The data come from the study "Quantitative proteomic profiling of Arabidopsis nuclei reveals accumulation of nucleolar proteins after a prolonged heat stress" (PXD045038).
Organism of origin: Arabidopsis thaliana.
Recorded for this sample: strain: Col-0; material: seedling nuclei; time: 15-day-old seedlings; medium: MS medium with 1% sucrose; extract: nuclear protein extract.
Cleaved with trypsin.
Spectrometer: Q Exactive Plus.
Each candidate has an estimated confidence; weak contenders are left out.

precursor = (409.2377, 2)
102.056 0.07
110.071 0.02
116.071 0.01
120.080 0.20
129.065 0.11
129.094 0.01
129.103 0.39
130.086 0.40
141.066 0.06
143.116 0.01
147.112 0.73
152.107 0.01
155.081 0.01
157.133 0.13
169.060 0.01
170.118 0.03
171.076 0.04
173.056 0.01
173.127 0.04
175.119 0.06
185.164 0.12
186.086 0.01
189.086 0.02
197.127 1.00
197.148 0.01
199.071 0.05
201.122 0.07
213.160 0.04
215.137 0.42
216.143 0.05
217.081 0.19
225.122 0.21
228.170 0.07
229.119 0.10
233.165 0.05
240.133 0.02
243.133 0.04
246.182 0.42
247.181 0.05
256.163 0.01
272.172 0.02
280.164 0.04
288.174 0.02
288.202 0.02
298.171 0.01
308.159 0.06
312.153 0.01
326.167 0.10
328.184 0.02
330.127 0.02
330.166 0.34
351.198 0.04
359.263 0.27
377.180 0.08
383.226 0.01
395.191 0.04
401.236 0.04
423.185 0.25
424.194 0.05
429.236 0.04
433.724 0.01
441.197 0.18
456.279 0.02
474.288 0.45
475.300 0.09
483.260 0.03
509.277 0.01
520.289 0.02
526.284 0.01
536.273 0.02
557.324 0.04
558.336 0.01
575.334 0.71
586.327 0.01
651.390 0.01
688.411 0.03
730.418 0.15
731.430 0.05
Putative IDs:
- ELTDLVK, 99%
Elemental formula: C36H64N8O13 | Mass error: +1.9 ppm | Share of listed intensity explained: 64% | Backbone bonds with an ion: 6 of 6 | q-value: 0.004 | Residues the ladder does not order: none
Assignments:
  102.056 a1
  129.103 y1-H2O
  130.086 y1-NH3
  147.112 y1
  185.164 internal LV-CO
  189.086 internal TD-CO
  199.071 internal TD-H2O
  201.122 internal DL-CO
  213.160 internal LV
  215.137 a2
  217.081 internal TD
  225.122 b2-H2O
  228.170 y2-H2O
  229.119 internal DL
  243.133 b2
  246.182 y2
  288.174 y5++
  312.153 internal LTD-H2O
  326.167 b3-H2O
  328.184 internal DLV
  330.166 internal LTD
  359.263 y3
  441.197 b4-H2O
  456.279 y4-H2O
  474.288 y4
  557.324 y5-H2O
  575.334 y5
  688.411 y6